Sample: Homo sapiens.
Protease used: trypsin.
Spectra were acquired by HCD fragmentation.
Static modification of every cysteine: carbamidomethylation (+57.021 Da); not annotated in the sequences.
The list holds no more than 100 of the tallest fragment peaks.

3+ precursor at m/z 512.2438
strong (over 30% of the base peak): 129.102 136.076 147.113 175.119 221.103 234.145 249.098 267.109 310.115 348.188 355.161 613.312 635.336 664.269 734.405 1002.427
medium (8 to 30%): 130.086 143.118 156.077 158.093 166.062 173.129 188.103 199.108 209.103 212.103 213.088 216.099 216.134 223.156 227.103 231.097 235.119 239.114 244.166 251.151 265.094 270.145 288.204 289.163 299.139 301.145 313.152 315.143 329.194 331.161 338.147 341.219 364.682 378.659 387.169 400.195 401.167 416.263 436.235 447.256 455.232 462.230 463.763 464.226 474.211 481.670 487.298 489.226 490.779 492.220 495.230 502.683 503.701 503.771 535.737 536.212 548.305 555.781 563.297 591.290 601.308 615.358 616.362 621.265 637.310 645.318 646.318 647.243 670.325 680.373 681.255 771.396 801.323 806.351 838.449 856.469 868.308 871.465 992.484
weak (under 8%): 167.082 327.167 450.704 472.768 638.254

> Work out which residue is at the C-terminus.
K, that is, lysine.

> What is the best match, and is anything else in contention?
[+43.0058]-EHPEQHVSTVNSK
Conf.: probable

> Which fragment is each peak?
{"635.336": "y6", "310.115": "b2", "129.102": "y1-H2O", "613.312": "y11²⁺", "348.188": "y3", "734.405": "y7", "147.113": "y1", "664.269": "b5", "234.145": "y2", "355.161": "internal-PEQ", "492.220": "internal-HPEQ", "130.086": "y1-NH3", "401.167": "b6²⁺", "801.323": "b6", "591.290": "internal-PEQHV", "216.134": "y2-H2O", "447.256": "y4", "548.305": "y5", "871.465": "y8", "535.737": "b9-H2O²⁺", "331.161": "y3-NH3", "647.243": "b5-NH3", "536.212": "b4", "436.235": "y8²⁺", "555.781": "y10-H2O²⁺", "450.704": "b7²⁺"}

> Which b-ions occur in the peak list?
b2, b4, b5, b6 and b7.

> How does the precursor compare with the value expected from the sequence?
Error -5.0 ppm vs. calculated m/z 512.2463.